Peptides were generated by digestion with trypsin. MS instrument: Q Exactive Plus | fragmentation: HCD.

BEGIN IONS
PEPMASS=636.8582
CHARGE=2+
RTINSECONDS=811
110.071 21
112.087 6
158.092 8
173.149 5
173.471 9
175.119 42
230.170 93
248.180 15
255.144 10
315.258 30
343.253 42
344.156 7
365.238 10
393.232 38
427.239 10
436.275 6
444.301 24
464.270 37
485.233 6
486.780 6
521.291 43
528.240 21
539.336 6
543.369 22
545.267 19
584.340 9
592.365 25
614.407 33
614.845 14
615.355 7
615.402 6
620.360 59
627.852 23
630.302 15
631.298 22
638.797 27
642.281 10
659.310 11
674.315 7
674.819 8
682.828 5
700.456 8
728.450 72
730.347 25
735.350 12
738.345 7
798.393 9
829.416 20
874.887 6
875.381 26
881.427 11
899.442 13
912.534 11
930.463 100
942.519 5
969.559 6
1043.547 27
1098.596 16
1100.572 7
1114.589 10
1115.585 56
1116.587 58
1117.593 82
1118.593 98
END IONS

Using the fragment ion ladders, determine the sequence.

The precursor ion at m/z 636.8582 carries charge 2+, so its neutral mass is 1271.702 Da.

Start at 19.018 (water plus a proton) and follow the y series from the C-terminus:
y1 175.119: +156.101 = R
y? 545.267: +370.148 = a gap, left open
y? 659.310: +114.043 = N
y? 730.347: +71.037 = A
y? 829.416: +99.069 = V
y? 930.463: +101.047 = T
Interval from the last y ion to the full peptide (MH+): 342.25 = L/I with the terminal +229.16

Here is the b series, read from the N-terminus and starting from a proton (1.007):
b1 343.253: +342.246 = L/I with the terminal +229.16
b2 444.301: +101.048 = T
b3 543.369: +99.068 = V
b4 614.407: +71.038 = A
b5 728.450: +114.043 = N
b7 912.534: +184.084 = a gap (could be P + S, in either order)
b8 969.559: +57.025 = G
b9 1098.596: +129.037 = E
From the final b ion to the whole peptide (MH+ minus water): 156.10 = R

That gives [+229.1629]-LTVAN{184.084}GER; these steps do not settle the rest. Each L may be isoleucine.

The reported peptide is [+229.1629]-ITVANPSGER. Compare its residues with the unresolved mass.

PS accounts for the 184.084 gap (calc. 184.085).
Calculated mass 1271.704 Da; observed 1271.702 Da.

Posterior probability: 99%
Peak labels: 112.087 = imm(R-NH3), 158.092 = y1-NH3, 175.119 = y1, 230.170 = cleaved tag, 315.258 = a1, 343.253 = b1, 344.156 = y3-NH3, 444.301 = b2, 528.240 = y5-NH3, 543.369 = b3, 545.267 = y5, 614.407 = b4, 627.852 = precursor-H2O 2+, 642.281 = y6-NH3, 659.310 = y6, 700.456 = a5, 728.450 = b5, 730.347 = y7, 829.416 = y8, 912.534 = b7, 930.463 = y9, 969.559 = b8, 1098.596 = b9